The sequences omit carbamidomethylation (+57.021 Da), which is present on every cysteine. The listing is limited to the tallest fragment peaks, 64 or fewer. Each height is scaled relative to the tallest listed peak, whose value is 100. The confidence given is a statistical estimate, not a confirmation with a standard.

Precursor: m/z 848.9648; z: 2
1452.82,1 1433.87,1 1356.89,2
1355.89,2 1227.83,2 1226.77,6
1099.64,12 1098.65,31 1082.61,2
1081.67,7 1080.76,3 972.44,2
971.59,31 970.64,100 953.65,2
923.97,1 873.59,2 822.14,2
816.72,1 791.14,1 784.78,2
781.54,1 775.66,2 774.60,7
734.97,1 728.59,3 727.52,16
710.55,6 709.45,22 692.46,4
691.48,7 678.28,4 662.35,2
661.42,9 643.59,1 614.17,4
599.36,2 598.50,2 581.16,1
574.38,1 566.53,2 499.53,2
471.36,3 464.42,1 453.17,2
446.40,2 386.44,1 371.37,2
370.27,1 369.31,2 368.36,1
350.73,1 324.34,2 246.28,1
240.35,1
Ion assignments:
y2: 246.28
y5: 574.38
y6: 661.42
y7: 774.60
y9: 970.64
y10: 1098.65
y11: 1226.77
y11^2: 614.17
y12: 1355.89
b4: 471.36
b5: 599.36
b6: 727.52
y9-NH3: 953.65
y10-H2O: 1080.76
y10-NH3: 1081.67
b6-H2O: 709.45
b13-H2O: 1433.87
y6 isotope: 662.35
b6 isotope: 728.59
y7 isotope: 775.66
y9 isotope: 971.59
y10-NH3 isotope: 1082.61
y10 isotope: 1099.64
y11 isotope: 1227.83
y12 isotope: 1356.89
Potential peptides:
#1 EVLEKQPVLSQAEAR [0.99]
Modified residues: none; Calculated mass: 1695.9155 Da; Explained intensity: 82%; Observed mass: 1695.915 Da

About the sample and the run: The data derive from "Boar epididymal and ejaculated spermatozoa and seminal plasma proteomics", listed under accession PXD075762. Sample organism: Sus scrofa domesticus. The study characterises the proteomes of boar epididymal spermatozoa, ejaculated spermatozoa and seminal plasma to identify seminal plasma proteins bound to ejaculated sperm. Pooled samples from several boars were separated by SDS-PAGE into 20 gel bands each, and each band was analysed by nanoLC-MS/MS, in technical triplicate for the sperm samples. Experimental condition: strain: Pietrain; material: epididymal spermatozoa; health: mature fertile; fraction: gel band 14; extract: SDS extraction, SDS-PAGE in-gel tryptic digest. The digesting enzyme was trypsin. MS2 spectra: CID, acquired on LTQ Orbitrap Velos. Low-resolution MS/MS; allow 0.5 m/z on fragment masses.